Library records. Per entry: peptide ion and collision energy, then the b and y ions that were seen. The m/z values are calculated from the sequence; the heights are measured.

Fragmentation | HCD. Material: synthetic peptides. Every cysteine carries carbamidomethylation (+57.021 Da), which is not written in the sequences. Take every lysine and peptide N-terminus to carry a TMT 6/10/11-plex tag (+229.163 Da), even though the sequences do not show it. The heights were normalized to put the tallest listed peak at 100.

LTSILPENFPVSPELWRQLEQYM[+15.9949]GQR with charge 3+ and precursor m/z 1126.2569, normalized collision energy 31
175.119 5 y1
343.254 24 b1
444.302 14 b2
531.334 19 b3
644.418 48 b4
757.502 100 b5
798.356 5 y6
812.407 10 y12^2
983.597 10 b7
1067.031 10 y17^2
1097.640 14 b8
1140.565 5 y18^2
1197.587 10 y19^2
1244.709 19 b9
1290.207 14 b20^2
1310.634 52 y21^2
1367.176 19 y22^2
1435.768 14 b22^2
1467.234 5 y24^2
1517.758 14 y25^2

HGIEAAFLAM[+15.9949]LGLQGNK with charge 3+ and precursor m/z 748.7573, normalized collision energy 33
333.692 4 b4^2
338.203 5 y4^2
367.229 4 b1
369.211 23 b5^2
376.276 19 y1
394.745 1 y5^2
404.729 62 b6^2
424.251 1 b2
478.264 85 b7^2
479.798 3 y7^2
490.319 18 y2
534.806 78 b8^2
537.335 5 b3
547.340 100 y3
553.315 2 y8^2
570.324 84 b9^2
643.842 55 b10^2
666.377 6 b4
675.399 51 y4
700.384 8 b11^2
728.895 15 b12^2
737.414 9 b5
788.483 18 y5
808.451 28 b6
845.504 54 y6
955.520 29 b7
958.588 15 y7
1068.604 16 b8
1105.624 4 y8
1139.641 15 b9
1176.661 3 y9
1286.677 3 b10
1399.760 1 b11

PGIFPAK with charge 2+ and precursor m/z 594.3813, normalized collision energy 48
327.223 3 b1
376.276 62 y1
384.244 100 b2
447.313 16 y2
497.328 49 b3
544.366 67 y3
644.397 14 b4
691.434 18 y4
804.518 1 y5
812.487 1 b6
861.540 1 y6

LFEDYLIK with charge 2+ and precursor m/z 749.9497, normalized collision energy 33
343.254 27 b1
376.276 33 y1
489.360 13 y2
490.323 12 b2
602.444 11 y3
619.365 19 b3
734.392 100 b4
765.507 92 y4
880.534 15 y5
897.456 7 b5
1009.577 6 y6
1010.540 9 b6
1123.624 7 b7
1156.645 10 y7

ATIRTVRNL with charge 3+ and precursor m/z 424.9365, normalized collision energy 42
132.102 6 y1
246.145 2 y2
301.207 52 b1
336.224 27 b4^2
379.735 4 y6^2
386.748 19 b5^2
402.255 100 b2
436.282 18 b6^2
486.801 3 y8^2
501.314 13 y4
515.339 13 b3
571.354 1 b8^2
602.362 13 y5
871.547 1 y7

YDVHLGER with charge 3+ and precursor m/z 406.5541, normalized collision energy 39
175.119 31 y1
304.162 2 y2
306.167 25 y5^2
355.701 2 y6^2
361.183 41 y3
372.698 4 b4^2
393.234 12 b1
474.267 50 y4
508.260 100 b2
607.329 20 b3
611.326 5 y5

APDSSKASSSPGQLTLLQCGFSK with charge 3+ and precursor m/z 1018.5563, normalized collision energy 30
301.207 53 b1
376.276 30 y1
463.308 31 y2
478.247 5 y6^2
513.287 48 b3
522.808 9 b6^2
534.789 4 y7^2
558.327 10 b7^2
591.331 3 y8^2
600.319 2 b4
601.843 11 b8^2
610.376 16 y3
641.855 3 y9^2
645.359 17 b9^2
667.398 55 y4
687.351 1 b5
688.875 59 b10^2
698.397 2 y10^2
737.401 3 b11^2
765.912 14 b12^2
827.428 85 y5
829.941 72 b13^2
839.463 29 y13^2
882.979 6 y14^2
886.483 80 b14^2
937.007 86 b15^2
955.487 85 y6
993.549 100 b16^2
1044.609 5 b6
1050.091 94 b17^2
1068.571 76 y7
1114.120 51 b18^2
1115.646 5 b7
1181.655 35 y8
1184.159 3 y18^2
1194.136 17 b19^2
1202.678 4 b8
1222.646 9 b20^2
1227.675 3 y19^2
1271.191 45 y20^2
1282.703 47 y9
1289.710 8 b9
1296.181 12 b21^2
1339.697 6 b22^2
1376.742 22 b10
1377.231 47 y22^2
1395.787 18 y10
1523.845 3 y11
1530.816 3 b12
1580.867 4 y12
1658.875 3 b13
1677.920 16 y13
1764.952 3 y14
1771.959 2 b14

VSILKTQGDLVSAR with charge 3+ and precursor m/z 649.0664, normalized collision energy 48
175.119 100 y1
246.156 15 y2
329.239 49 b1
333.188 16 y3
416.271 61 b2
432.257 8 y4
500.352 20 b5^2
529.355 31 b3
545.341 62 y5
550.876 5 b6^2
614.905 3 b7^2
642.439 14 b4
660.367 2 y6
700.929 34 b9^2
708.922 1 y11^2
717.389 7 y7
757.471 2 b10^2
765.464 1 y12^2
808.980 1 y13^2
845.448 4 y8
946.495 8 y9

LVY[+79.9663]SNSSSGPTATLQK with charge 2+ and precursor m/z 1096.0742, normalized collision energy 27
343.254 73 b1
376.276 100 y1
442.323 71 b2
504.334 60 y2
617.418 36 y3
685.352 35 b3
718.466 50 y4
772.384 14 b4
789.503 26 y5
886.427 30 b5
973.459 14 b6
987.604 37 y7
1044.625 56 y8
1060.491 14 b7
1131.657 37 y9
1147.523 12 b8
1204.545 18 b9
1218.689 21 y10
1305.721 16 y11
1402.645 6 b11
1419.764 7 y12
1473.682 11 b12
1506.796 20 y13
1687.814 7 b14
1749.826 16 y14
1815.873 16 b15
1848.894 17 y15

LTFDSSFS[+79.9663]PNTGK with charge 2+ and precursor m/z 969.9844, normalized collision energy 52
343.254 100 b1
376.276 21 y1
433.297 29 y2
444.302 36 b2
534.345 13 y3
591.370 11 b3
648.388 6 y4
706.397 54 b4
745.441 11 y5
793.429 11 b5
880.461 6 b6

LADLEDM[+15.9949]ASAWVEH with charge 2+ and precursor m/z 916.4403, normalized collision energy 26
156.077 100 y1
285.119 63 y2
343.254 10 b1
384.188 37 y3
414.291 6 b2
529.318 32 b3
570.267 21 y4
641.304 9 y5
642.402 7 b4
728.336 7 y6
771.445 11 b5
799.373 3 y7
886.472 25 b6
946.409 7 y8
1033.507 4 b7
1061.436 3 y9
1104.544 8 b8
1190.478 1 y10
1191.576 8 b9
1262.614 27 b10
1303.562 6 y11
1448.693 16 b11
1489.626 2 y13
1547.761 17 b12
1676.804 15 b13

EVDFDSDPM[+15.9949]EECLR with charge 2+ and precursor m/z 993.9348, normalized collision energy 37
175.119 28 y1
288.203 6 y2
359.213 64 b1
448.234 17 y3
458.281 23 b2
573.308 77 b3
577.276 19 y4
706.319 9 y5
720.377 11 b4
835.404 47 b5
922.436 9 b6
950.407 15 y7
1037.463 100 b7

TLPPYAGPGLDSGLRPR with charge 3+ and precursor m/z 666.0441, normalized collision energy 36
175.119 26 y1
214.640 1 y3^2
271.182 42 y4^2
272.172 22 y2
299.693 2 y5^2
331.218 34 b1
343.209 83 y6^2
400.722 3 y7^2
444.302 100 b2
457.264 4 y8^2
534.301 33 y10^2
541.357 8 y4
562.812 29 y11^2
598.331 14 y12^2
679.862 5 y13^2
685.410 27 y6
728.388 16 y14^2
776.915 59 y15^2
800.437 14 y7
801.471 29 b5
833.457 12 y16^2
862.980 5 b15^2
872.508 24 b6
911.507 14 b16^2
913.521 5 y8
929.529 26 b7
970.543 8 y9
1067.596 8 y10
1083.604 5 b9
1124.617 11 y11
1195.654 6 y12
1196.688 5 b10
1311.715 9 b11
1455.770 3 y14

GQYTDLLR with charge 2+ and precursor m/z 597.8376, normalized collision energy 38
175.119 61 y1
287.192 8 b1
288.203 5 y2
401.287 69 y3
415.250 18 b2
516.314 3 y4
578.314 13 b3
617.362 3 y5
679.361 6 b4
780.425 6 y6
794.388 100 b5
907.472 28 b6
908.484 15 y7
1020.556 11 b7